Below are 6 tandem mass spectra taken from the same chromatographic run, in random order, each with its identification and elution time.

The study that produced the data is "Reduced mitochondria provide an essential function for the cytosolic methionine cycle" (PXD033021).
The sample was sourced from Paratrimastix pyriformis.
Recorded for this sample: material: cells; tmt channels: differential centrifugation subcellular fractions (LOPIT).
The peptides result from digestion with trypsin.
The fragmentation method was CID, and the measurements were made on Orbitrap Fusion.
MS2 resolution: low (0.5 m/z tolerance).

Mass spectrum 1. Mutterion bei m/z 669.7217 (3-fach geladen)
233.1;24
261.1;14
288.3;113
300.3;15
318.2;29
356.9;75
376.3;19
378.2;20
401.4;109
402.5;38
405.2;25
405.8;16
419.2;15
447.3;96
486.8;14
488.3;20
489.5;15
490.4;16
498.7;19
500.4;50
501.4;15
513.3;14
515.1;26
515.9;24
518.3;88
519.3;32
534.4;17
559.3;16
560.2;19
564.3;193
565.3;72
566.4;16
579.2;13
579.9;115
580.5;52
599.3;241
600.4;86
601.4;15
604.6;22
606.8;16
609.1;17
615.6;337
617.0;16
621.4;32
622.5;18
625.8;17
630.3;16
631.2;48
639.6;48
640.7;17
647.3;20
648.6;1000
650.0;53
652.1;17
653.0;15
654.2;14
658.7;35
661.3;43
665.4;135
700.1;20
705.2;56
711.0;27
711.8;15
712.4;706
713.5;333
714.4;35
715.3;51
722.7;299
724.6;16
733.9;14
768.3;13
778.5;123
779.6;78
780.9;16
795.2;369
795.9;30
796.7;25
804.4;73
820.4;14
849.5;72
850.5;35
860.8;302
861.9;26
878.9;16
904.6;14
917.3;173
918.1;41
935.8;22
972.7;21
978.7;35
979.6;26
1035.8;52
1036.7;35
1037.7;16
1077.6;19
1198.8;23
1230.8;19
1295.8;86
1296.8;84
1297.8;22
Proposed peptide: [TMT6plex]-AGAAVLPYGEAITYLIR
Probability: 99%
What each peak is: 288.3 y2 | 401.4 y3 | 402.5 y3 13C | 500.4 b4 | 501.4 b4 13C | 518.3 y9++ | 564.3 y4 | 565.3 y4 13C | 579.9 b10++ | 599.3 b5 | 600.4 b5 13C | 615.6 b11++ | 648.6 y11++ | 665.4 y5 | 712.4 b6 | 713.5 b6 13C | 722.7 b13++ | 778.5 y6 | 779.6 y6 13C | 795.2 b14-H2O++ | 849.5 y7 | 850.5 y7 13C | 860.8 b15++ | 917.3 b16++ | 972.7 b8 | 978.7 y8 | 979.6 y8 13C | 1198.8 y10 | 1295.8 y11 | 1296.8 y11 13C
Eluted at 149.5 min

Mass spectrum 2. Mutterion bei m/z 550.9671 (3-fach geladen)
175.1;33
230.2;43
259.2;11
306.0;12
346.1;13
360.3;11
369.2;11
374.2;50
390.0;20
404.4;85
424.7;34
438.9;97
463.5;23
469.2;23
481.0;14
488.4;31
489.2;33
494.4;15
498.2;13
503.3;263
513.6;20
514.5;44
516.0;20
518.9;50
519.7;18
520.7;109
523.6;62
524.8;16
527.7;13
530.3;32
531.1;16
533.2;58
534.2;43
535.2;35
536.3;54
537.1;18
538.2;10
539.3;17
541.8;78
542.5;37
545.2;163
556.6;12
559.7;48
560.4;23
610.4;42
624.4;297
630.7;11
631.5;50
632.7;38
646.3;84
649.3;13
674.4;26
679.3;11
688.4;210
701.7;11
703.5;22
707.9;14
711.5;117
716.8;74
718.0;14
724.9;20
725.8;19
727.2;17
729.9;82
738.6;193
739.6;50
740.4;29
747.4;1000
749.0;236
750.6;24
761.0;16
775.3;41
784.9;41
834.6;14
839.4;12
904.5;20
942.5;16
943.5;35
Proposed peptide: [TMT6plex]-C[Carbamidomethyl]K[TMT6plex]EELEQTR
Probability: 99%
What each peak is: 175.1 y1 | 404.4 y3 | 438.9 b3++ | 503.3 b4++ | 533.2 y4 | 545.2 precursor-H2O+++ | 559.7 b5++ | 624.4 b6++ | 631.5 y8++ | 646.3 y5 | 688.4 b7++ | 729.9 b8-H2O++ | 738.6 b8++ | 747.4 b2 | 775.3 y6
Eluted at 48.1 min

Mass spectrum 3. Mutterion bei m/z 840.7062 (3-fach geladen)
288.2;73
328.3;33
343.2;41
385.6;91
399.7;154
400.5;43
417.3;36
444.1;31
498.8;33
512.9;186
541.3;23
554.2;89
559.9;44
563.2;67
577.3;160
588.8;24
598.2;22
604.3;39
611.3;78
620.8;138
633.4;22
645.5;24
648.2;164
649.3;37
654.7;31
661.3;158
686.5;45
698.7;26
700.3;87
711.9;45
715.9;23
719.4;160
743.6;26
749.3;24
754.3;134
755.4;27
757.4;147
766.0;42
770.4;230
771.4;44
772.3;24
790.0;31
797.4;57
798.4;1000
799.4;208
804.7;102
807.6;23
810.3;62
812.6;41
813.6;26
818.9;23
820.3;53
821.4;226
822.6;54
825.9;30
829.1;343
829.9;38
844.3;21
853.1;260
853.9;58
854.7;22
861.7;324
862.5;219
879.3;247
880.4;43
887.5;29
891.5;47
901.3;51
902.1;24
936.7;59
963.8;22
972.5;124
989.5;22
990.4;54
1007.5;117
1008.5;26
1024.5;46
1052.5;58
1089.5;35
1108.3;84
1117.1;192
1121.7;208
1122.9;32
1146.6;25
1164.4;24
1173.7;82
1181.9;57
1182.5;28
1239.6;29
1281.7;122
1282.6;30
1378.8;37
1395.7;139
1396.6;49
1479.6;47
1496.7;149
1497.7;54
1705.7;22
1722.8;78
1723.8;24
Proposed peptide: [TMT6plex]-ITC[Carbamidomethyl]GHPETNC[Carbamidomethyl]NQC[Carbamidomethyl]AAC[Carbamidomethyl]ELR
Probability: 99%
What each peak is: 288.2 y2 | 343.2 b1 | 399.7 b5++ | 417.3 y3 | 512.9 b7++ | 577.3 y4 | 604.3 b3 | 620.8 b9++ or y15+++ | 648.2 y5 | 649.3 y5 13C | 661.3 b4 | 700.3 b10++ | 719.4 y6 | 757.4 b11++ | 770.4 a5 | 798.4 b5 | 799.4 b5 13C | 821.4 b12++ | 853.1 y14-H2O++ | 861.7 y14++ | 879.3 y7 | 880.4 y7 13C | 972.5 b15++ | 989.5 y8-H2O | 1007.5 y8 | 1008.5 y8 13C | 1024.5 b7 | 1052.5 b16++ | 1089.5 y18++ | 1108.3 b17-H2O++ | 1117.1 b17++ | 1121.7 y9 | 1173.7 b18++ | 1239.6 b9 | 1281.7 y10 | 1282.6 y10 13C | 1395.7 y11 | 1396.6 y11 13C | 1496.7 y12 | 1497.7 y12 13C | 1722.8 y14 | 1723.8 y14 13C
Eluted at 57.2 min

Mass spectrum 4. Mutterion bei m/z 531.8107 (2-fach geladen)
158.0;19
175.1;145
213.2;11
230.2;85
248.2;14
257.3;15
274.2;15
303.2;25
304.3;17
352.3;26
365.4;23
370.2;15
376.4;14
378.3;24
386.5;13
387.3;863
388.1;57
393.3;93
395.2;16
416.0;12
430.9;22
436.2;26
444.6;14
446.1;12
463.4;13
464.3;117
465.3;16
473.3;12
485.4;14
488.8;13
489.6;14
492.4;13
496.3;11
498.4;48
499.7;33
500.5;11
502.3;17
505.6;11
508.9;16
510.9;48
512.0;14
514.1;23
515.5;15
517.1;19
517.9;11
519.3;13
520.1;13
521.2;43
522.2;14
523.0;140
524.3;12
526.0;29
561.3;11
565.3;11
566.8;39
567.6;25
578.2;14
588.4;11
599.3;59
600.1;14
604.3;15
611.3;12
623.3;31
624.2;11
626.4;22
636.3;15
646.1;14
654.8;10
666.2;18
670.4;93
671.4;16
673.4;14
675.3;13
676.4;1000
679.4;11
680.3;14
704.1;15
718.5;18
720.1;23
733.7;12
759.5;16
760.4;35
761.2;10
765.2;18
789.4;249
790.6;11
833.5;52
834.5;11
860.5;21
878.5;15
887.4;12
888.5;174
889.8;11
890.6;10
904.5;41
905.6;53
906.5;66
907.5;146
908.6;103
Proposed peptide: [TMT6plex]-YAPDLVR
Probability: 99%
What each peak is: 175.1 y1 | 365.4 a1 | 387.3 y3 | 393.3 b1 | 464.3 b2 | 465.3 b2 13C | 523.0 precursor-H2O++ | 599.3 y5 | 600.1 y5 13C | 670.4 y6 | 671.4 y6 13C | 676.4 b4 | 789.4 b5 | 860.5 a6 | 888.5 b6
Eluted at 73.8 min

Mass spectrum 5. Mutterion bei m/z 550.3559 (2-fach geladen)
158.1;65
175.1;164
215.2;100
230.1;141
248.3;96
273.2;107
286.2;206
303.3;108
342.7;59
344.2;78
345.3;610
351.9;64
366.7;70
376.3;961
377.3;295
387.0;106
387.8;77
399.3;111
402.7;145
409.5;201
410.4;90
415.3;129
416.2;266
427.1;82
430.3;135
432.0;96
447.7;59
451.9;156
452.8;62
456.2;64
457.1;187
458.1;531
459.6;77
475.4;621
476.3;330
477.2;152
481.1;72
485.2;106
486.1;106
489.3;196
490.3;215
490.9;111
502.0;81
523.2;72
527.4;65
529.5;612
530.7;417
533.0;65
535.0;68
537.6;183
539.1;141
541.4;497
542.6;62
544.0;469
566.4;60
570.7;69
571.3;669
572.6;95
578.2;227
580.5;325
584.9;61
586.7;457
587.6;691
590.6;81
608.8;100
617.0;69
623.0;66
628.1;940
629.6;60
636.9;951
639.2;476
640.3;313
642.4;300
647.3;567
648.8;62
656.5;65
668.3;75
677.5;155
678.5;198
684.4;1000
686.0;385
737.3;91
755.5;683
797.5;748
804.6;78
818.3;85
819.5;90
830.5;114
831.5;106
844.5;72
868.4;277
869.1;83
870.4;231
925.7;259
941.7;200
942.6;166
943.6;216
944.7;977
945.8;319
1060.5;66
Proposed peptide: [TMT6plex]-DLIIIAGR
Probability: 99%
What each peak is: 158.1 y1-NH3 | 175.1 y1 | 303.3 y3 | 345.3 b1 | 416.2 y4 | 430.3 a2 | 458.1 b2 | 529.5 y5 | 541.4 precursor-H2O++ | 571.3 b3 | 642.4 y6 | 656.5 a4 | 684.4 b4 | 755.5 y7 | 797.5 b5 | 925.7 b7
Eluted at 102.2 min

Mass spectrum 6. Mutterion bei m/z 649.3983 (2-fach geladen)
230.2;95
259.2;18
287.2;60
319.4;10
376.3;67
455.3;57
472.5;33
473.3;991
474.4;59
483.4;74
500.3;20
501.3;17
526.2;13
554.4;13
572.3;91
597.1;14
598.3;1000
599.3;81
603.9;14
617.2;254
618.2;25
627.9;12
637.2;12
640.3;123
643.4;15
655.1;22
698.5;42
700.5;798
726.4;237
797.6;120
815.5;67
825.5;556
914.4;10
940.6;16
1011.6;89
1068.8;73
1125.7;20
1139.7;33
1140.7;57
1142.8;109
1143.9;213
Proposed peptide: [TMT6plex]-GPVDGAVPK[TMT6plex]
Probability: 99%
What each peak is: 259.2 a1 | 287.2 b1 | 376.3 y1 | 473.3 y2 | 474.4 y2 13C | 483.4 b3 | 554.4 y3-H2O | 572.3 y3 | 598.3 b4 | 599.3 b4 13C | 640.3 precursor-H2O++ | 698.5 a6 | 700.5 y5 | 726.4 b6 | 797.6 y6-H2O or a7 | 815.5 y6 | 825.5 b7 | 1011.6 y8
Eluted at 69.7 min